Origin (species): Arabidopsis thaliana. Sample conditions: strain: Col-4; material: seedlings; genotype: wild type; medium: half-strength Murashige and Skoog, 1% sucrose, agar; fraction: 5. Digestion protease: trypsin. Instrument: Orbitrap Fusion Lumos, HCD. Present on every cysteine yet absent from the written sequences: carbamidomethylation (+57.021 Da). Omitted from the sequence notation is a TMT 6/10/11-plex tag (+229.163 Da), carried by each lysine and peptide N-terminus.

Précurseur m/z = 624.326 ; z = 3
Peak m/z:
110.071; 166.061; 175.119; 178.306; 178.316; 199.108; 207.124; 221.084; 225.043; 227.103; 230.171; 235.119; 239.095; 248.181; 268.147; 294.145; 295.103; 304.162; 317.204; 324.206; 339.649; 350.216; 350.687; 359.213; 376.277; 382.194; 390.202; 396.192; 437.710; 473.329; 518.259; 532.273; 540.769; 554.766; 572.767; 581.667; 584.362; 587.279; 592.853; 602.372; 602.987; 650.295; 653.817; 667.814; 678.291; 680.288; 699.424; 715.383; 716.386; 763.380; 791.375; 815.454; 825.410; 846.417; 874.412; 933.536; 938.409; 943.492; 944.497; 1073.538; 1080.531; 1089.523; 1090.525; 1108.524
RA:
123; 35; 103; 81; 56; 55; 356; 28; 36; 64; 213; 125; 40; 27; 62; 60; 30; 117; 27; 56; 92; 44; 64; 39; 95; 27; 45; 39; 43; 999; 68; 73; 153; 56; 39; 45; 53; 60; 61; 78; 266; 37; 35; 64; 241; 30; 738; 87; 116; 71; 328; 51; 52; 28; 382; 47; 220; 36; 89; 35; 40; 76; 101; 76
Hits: {"CQCLM[Oxidation]PHPEPK": "fairly high"}
Calculated mass: 1869.9305 Da | Share of listed intensity explained: 67% | Precursor neutral mass: 1869.956 Da | Stretches of unproven order: P6-H7
Fragment annotation: {"immonium H": 110.071, "int PE-CO": 199.108, "int PH-CO": 207.124, "int PE": 227.103, "tag ion": 230.171, "int PH": 235.119, "y4 2+": 350.216, "y1": 376.277, "b1": 390.202, "y2": 473.329, "b2": 518.259, "y7-NH3 2+": 532.273, "y3-H2O": 584.362, "y3": 602.372, "p-CH4SO 3+": 602.987, "a3": 650.295, "b3": 678.291, "y4": 699.424, "a4": 763.380, "b4": 791.375, "b5-CH4SO": 874.412, "y6": 933.536, "b5": 938.409, "b7-CH4SO": 1108.524}